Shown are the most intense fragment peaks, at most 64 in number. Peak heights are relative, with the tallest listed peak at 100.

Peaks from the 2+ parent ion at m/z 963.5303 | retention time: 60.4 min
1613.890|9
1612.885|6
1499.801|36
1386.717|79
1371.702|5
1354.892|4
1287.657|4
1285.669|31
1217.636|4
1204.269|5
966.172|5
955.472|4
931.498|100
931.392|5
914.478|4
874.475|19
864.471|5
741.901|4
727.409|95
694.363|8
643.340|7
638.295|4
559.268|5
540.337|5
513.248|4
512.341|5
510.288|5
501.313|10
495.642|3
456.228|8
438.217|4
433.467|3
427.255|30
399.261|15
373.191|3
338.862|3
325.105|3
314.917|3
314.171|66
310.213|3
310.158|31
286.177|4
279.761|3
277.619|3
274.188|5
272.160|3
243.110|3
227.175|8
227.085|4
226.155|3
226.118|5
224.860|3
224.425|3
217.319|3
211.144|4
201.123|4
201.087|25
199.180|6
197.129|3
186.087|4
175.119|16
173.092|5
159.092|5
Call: AELLITK[Biotin]GFPENIVR - 90%
Molecular formula: C88H144N22O24S
Mass error: +0.8 ppm
Intensity explained: 79%
Protein match: LD45860p (REG, Q9V3P3)
Residues: 20-34
Residues whose order the peaks leave open: A1-E2, P10-E11, N12-I13
Peak labels: 175.119 (y1); 274.188 (y2); 501.313 (y4); 727.409 (y6); 874.475 (y7); 931.498 (y8); 1285.669 (y9); 643.340 (y9^2); 1386.717 (y10); 1499.801 (y11); 1612.885 (y12); 201.087 (b2); 314.171 (b3); 427.255 (b4); 540.337 (b5); 914.478 (y8-NH3); 173.092 (a2); 286.177 (a3); 399.261 (a4); 512.341 (a5); 199.180 (int. LL-CO); 227.175 (int. LL); 438.217 (int. TK[Biotin]-H2O); 456.228 (int. TK[Biotin]); 513.248 (int. TK[Biotin]G); 559.268 (int. K[Biotin]GF); 1613.890 (y12 iso1)

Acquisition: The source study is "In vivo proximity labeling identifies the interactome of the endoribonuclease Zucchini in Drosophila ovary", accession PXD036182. Sample from Drosophila melanogaster. Experimental condition: material: ovary; extract: streptavidin-enriched biotinylated peptides. Proteins were digested with trypsin. The instrument in this experiment was Orbitrap Eclipse; ions were fragmented by HCD.